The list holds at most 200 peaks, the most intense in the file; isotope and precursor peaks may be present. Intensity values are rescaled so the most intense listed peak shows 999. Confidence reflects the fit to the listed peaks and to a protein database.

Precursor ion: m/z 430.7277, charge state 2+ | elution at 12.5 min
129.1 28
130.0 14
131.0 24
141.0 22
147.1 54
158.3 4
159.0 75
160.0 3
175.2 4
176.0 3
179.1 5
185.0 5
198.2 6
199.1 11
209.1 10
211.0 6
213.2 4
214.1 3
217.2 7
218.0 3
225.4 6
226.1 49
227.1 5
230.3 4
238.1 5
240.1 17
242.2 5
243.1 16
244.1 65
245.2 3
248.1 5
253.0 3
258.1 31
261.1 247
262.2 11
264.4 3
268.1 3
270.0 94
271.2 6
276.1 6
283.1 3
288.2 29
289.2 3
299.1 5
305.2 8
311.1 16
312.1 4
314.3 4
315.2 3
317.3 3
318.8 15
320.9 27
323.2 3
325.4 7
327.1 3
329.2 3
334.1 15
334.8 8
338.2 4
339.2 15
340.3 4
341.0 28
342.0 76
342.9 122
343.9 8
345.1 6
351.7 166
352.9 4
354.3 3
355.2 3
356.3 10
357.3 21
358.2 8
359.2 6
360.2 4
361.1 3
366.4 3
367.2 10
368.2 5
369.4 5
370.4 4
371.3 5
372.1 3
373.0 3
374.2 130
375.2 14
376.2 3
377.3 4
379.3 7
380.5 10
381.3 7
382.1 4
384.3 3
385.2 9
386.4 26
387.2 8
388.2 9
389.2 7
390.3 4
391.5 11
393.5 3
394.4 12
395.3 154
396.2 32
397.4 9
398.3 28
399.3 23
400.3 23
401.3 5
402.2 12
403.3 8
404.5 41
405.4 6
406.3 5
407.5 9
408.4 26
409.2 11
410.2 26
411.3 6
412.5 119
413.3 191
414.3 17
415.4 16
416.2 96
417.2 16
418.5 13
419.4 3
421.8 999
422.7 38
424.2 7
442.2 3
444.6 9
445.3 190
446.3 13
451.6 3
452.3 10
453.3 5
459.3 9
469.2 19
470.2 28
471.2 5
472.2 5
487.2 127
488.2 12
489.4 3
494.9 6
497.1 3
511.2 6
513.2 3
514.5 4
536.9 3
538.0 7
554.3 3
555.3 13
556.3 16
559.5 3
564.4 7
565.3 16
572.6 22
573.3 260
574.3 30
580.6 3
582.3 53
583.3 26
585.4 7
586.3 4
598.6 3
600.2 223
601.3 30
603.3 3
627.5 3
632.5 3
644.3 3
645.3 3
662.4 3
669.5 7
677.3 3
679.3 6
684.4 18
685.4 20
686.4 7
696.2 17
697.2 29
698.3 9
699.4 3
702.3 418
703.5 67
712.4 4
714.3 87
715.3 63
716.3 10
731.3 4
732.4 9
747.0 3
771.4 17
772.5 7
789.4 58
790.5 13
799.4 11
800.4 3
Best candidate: ASEQALNK 0.99
PTMs: none; Elemental formula: C35H61N11O14; Theoretical neutral mass: 859.4399 Da; Precursor error: +1.0 ppm; Intensity explained: 68%; Cleavages seen: 7 of 7; Protein match: Flagellar M-ring protein (fliF, Q18CY4); Organism: Clostridioides difficile; Precursor neutral mass: 859.441 Da; Residues whose order the peaks leave open: none
Explained peaks:
147.1,y1
261.1,y2
374.2,y3
445.3,y4
573.3,y5
702.3,y6
351.7,y6(2+)
789.4,y7
395.3,y7(2+)
159.0,b2
288.2,b3
416.2,b4
487.2,b5
600.2,b6
714.3,b7
129.1,y1-H2O
244.1,y2-NH3
357.3,y3-NH3
342.9,y6-H2O(2+)
141.0,b2-H2O
270.0,b3-H2O
470.2,b5-NH3
582.3,b6-H2O
697.2,b7-NH3
131.0,a2
421.8,precursor-H2O(2+)
375.2,y3 iso1
417.2,b4 iso1
446.3,y4 iso1
471.2,b5-NH3 iso1
488.2,b5 iso1
574.3,y5 iso1
601.3,b6 iso1
698.3,b7-NH3 iso1
703.5,y6 iso1
790.5,y7 iso1

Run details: The biological material was derived from Clostridioides difficile 630. The sample: strain: 630Δerm; material: cells; extract: cytosolic protein fraction; medium: brain heart infusion (BHI) complex medium; time: early stationary phase; internal standard: 15N-labelled cells grown on 15N-CDCM. Peptides were generated by digestion with trypsin. Precursors were fragmented using CID; instrument: LTQ Orbitrap Velos. Fragment m/z values are accurate only to about 0.5.